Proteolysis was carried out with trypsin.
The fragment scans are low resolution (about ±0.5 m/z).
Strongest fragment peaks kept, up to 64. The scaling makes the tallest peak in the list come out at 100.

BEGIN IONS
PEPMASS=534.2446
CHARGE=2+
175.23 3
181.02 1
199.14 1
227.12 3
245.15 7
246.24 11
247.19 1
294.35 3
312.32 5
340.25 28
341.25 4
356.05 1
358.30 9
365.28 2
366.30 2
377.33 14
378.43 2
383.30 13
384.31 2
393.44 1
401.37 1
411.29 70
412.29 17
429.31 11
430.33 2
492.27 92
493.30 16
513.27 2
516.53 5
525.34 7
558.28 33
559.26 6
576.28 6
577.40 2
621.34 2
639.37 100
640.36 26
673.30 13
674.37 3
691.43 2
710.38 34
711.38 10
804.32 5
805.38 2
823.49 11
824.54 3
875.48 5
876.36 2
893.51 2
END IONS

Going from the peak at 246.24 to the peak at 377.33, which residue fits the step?
Spacing 131.09 -> methionine (M), residue mass 131.04.

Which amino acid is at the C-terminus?
Arginine, i.e. R.

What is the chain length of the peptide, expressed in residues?
Number of residues: 9.

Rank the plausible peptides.
EDLAFDMAR (99%)

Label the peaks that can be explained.
  175.23 y1
  227.12 b2-H2O
  245.15 b2
  246.24 y2
  340.25 b3-H2O
  358.30 b3
  377.33 y3
  378.43 y3 13C
  411.29 b4-H2O
  429.31 b4
  430.33 b4 13C
  492.27 y4
  493.30 y4 13C
  525.34 parent-H2O 2+
  558.28 b5-H2O
  559.26 b5-H2O 13C
  576.28 b5
  577.40 b5 13C
  639.37 y5
  640.36 y5 13C
  673.30 b6-H2O
  710.38 y6
  711.38 y6 13C
  804.32 b7-H2O
  823.49 y7
  824.54 y7 13C
  875.48 b8-H2O
  876.36 b8-H2O 13C

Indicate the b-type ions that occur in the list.
b2, b3, b4 and b5.

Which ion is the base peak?
The peak at m/z 639.37 comes from y5, that is, the last 5 residues (FDMAR), charge 1+.

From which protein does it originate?
AprA (aprA, A8JZM3, Bathymodiolus thermophilus), residues 89 to 97; it is shared, with other genes numbering 1.

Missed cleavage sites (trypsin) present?
Zero.